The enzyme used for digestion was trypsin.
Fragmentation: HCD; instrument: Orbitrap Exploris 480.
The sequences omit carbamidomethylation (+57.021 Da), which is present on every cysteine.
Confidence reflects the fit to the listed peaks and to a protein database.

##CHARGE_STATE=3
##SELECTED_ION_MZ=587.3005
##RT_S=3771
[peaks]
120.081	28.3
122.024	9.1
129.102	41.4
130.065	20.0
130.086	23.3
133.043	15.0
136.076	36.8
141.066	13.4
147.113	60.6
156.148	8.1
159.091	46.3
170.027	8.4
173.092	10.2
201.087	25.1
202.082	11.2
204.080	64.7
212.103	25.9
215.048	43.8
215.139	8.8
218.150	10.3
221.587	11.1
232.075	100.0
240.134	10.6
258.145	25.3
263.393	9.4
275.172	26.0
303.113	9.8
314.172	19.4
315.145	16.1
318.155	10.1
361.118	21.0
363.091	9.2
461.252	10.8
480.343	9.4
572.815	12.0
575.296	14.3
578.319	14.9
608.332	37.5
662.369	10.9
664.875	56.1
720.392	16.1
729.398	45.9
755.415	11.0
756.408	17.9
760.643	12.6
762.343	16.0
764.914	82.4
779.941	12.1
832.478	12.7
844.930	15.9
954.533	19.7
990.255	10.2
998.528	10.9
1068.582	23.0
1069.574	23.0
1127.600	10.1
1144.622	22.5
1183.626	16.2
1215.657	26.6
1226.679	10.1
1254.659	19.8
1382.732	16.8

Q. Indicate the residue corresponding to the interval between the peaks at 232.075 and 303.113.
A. Measured gap 71.038 versus residue mass 71.037: a match to alanine (A).

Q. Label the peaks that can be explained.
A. 129.102 = y1-H2O; 130.086 = y1-NH3; 133.043 = imm. C(cam); 147.113 = y1; 159.091 = imm. W; 173.092 = AE-CO internal; 201.087 = AE internal; 204.080 = a2; 215.139 = TI internal; 232.075 = b2; 258.145 = y2-NH3; 275.172 = y2; 303.113 = b3; 314.172 = AEI internal; 315.145 = WQ internal; 361.118 = CAE internal; 461.252 = y3; 572.815 = y9^2; 575.296 = y4; 608.332 = y10^2; 664.875 = y11^2; 720.392 = y12-H2O^2; 729.398 = y12^2; 756.408 = y13-NH3^2; 764.914 = y13^2; 844.930 = y14^2; 1127.600 = y9-NH3; 1144.622 = y9; 1215.657 = y10

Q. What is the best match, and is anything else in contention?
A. ACAEIAAQRTINWQK (99%)

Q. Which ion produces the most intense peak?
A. m/z: 232.075 | Ion: b2 | Description: the first 2 residues (AC), charge 1+